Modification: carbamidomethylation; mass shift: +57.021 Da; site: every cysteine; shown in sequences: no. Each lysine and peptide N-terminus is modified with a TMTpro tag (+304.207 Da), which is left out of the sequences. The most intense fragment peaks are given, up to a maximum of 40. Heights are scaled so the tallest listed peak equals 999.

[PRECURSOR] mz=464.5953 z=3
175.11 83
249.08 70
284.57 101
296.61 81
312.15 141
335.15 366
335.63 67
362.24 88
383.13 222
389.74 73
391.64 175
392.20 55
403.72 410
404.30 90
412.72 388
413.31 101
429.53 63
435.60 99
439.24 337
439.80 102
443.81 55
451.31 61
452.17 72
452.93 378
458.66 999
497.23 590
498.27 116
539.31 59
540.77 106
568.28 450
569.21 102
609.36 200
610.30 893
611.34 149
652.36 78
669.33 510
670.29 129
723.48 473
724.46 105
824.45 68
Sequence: FSALTANAHR (confident)
Molecular formula: C55[13C]7H99N17[15N]2O17
Error: -0.1 ppm
Matched intensity: 86%
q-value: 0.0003
Protein match: N-terminal of MaoC-like dehydratase domain-containing protein (KY5_1011c, A0A291Q2T3)
Protein positions: 196-205
Taxon: Streptomyces formicae
Residues the ladder does not order: none
Assignments: 175.11 = y1; 312.15 = y2; 383.13 = y3; 497.23 = y4; 249.08 = y4++; 568.28 = y5; 284.57 = y5++; 669.33 = y6; 335.15 = y6++; 391.64 = y7++; 452.17 = b1; 539.31 = b2; 610.30 = b3; 723.48 = b4; 362.24 = b4++; 824.45 = b5; 412.72 = b5++; 540.77 = b8++; 609.36 = b9++; 652.36 = y6-NH3; 403.72 = b5-H2O++; 439.24 = b6-H2O++; 458.66 = p-H2O+++; 498.27 = y4 13C; 569.21 = y5 13C; 611.34 = b3 13C; 670.29 = y6 13C; 724.46 = b4 13C

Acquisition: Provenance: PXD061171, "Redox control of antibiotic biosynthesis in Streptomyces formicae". Sample source (organism): Streptomyces formicae. Sample conditions: material: whole-cell biomass; medium: SFM agar; time: 5 days growth. The enzyme used for digestion was trypsin. Acquisition details: instrument Orbitrap Eclipse, fragmentation CID. Fragment m/z values are accurate only to about 0.5.